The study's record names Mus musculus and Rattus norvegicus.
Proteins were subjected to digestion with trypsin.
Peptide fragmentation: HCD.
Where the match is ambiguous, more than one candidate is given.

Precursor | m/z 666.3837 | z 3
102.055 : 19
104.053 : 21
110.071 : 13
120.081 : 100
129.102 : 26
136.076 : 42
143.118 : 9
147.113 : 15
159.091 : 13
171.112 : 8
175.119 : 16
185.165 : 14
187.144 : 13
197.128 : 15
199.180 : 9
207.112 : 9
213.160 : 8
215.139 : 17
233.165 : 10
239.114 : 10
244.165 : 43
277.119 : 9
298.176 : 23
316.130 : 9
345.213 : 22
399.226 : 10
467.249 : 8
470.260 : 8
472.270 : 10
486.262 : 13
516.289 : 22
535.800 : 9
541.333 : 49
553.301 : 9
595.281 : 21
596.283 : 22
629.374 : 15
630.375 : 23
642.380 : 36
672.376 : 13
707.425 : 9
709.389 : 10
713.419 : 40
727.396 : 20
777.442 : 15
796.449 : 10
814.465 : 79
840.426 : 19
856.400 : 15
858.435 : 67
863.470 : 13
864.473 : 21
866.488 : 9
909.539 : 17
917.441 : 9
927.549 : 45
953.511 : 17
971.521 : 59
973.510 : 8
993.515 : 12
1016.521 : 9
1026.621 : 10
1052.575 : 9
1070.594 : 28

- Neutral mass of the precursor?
  1996.129 Da, the result of (m/z minus 1.00728) times 3.

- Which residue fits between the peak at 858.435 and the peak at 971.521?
  The spacing comes out at 113.086. That corresponds to leucine or isoleucine (L/I), residue mass 113.084.

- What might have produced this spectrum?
  EGLKGLEMLVLTATPVTPK - 99%

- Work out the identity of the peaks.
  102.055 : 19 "a1+"
104.053 : 21 "M immonium"
110.071 : 13 "unassigned"
120.081 : 100 "unassigned"
129.102 : 26 "y1-H2O+"
136.076 : 42 "unassigned"
143.118 : 9 "int. GL-CO"
147.113 : 15 "y1+"
159.091 : 13 "unassigned"
171.112 : 8 "int. GL"
175.119 : 16 "unassigned"
185.165 : 14 "int. LV-CO"
187.144 : 13 "int. LT-CO"
197.128 : 15 "int. PV"
199.180 : 9 "unassigned"
207.112 : 9 "unassigned"
213.160 : 8 "int. LV"
215.139 : 17 "int. LT"
233.165 : 10 "unassigned"
239.114 : 10 "unassigned"
244.165 : 43 "y2+"
277.119 : 9 "unassigned"
298.176 : 23 "int. TPV"
316.130 : 9 "unassigned"
345.213 : 22 "y3+"
399.226 : 10 "y8-NH3++"
467.249 : 8 "unassigned"
470.260 : 8 "unassigned"
472.270 : 10 "unassigned"
486.262 : 13 "b9++"
516.289 : 22 "unassigned"
535.800 : 9 "b10++"
541.333 : 49 "y5+"
553.301 : 9 "unassigned"
595.281 : 21 "unassigned"
596.283 : 22 "unassigned"
629.374 : 15 "unassigned"
630.375 : 23 "unassigned"
642.380 : 36 "y6+"
672.376 : 13 "unassigned"
707.425 : 9 "unassigned"
709.389 : 10 "b7-H2O+"
713.419 : 40 "y7+"
727.396 : 20 "b7+"
777.442 : 15 "b15++"
796.449 : 10 "y8-H2O+"
814.465 : 79 "y8+"
840.426 : 19 "b8-H2O+"
856.400 : 15 "unassigned"
858.435 : 67 "b8+"
863.470 : 13 "unassigned"
864.473 : 21 "unassigned"
866.488 : 9 "unassigned"
909.539 : 17 "y9-H2O+"
917.441 : 9 "unassigned"
927.549 : 45 "y9+"
953.511 : 17 "b9-H2O+"
971.521 : 59 "b9+"
973.510 : 8 "unassigned"
993.515 : 12 "unassigned"
1016.521 : 9 "unassigned"
1026.621 : 10 "y10+"
1052.575 : 9 "b10-H2O+"
1070.594 : 28 "b10+"
Looks chimeric with: THNLEPYFESFINNLR (3+, m/z 665.33): 175.119 [y1+] | 239.114 [b2+] | 516.289 [y4+] | 595.281 [b5+] | 629.374 [y5+] | 863.470 [y7+]